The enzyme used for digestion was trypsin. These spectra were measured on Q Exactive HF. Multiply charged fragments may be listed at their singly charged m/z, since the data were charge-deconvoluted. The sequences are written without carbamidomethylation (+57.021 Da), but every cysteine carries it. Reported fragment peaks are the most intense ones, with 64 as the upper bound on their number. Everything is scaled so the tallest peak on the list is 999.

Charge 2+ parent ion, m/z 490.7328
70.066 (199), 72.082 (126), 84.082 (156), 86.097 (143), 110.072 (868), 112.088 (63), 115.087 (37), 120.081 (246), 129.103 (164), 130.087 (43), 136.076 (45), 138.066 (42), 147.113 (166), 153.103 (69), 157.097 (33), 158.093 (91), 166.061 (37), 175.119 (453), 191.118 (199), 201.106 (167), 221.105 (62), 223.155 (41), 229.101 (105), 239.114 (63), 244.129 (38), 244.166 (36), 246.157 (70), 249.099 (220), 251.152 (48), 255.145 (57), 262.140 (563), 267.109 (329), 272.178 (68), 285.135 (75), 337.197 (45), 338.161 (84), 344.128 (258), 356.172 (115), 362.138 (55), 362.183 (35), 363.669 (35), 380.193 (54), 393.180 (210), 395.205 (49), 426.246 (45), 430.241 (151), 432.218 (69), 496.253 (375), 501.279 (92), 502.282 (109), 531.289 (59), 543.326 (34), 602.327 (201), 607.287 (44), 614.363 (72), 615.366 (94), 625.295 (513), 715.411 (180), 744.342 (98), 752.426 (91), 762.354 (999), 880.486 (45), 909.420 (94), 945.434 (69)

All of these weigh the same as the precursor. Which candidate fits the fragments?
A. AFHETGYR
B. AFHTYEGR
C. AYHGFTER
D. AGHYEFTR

A; AFHETGYR. A count of matched b and y ions gives 7 for A, 5 for B, 2 for C and 2 for D.

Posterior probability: 99%
Explained peaks: 762.354: y(6), 110.072: Imm-H, 625.295: y(5), 175.119: y(1), 496.253: y(4), 267.109: internal HE, 120.081: Imm-F, 249.099: internal HE-H2O, 191.118: a(2), 201.106: b(2)-H2O, 356.172: b(3), 744.342: y(6)-H2O, 909.420: y(7), 158.093: y(1)-NH3, 338.161: b(3)-H2O, 285.135: internal FH, 112.088: Imm-R-NH3, 239.114: internal HE-CO, 395.205: y(3), 136.076: Imm-Y, 607.287: y(5)-H2O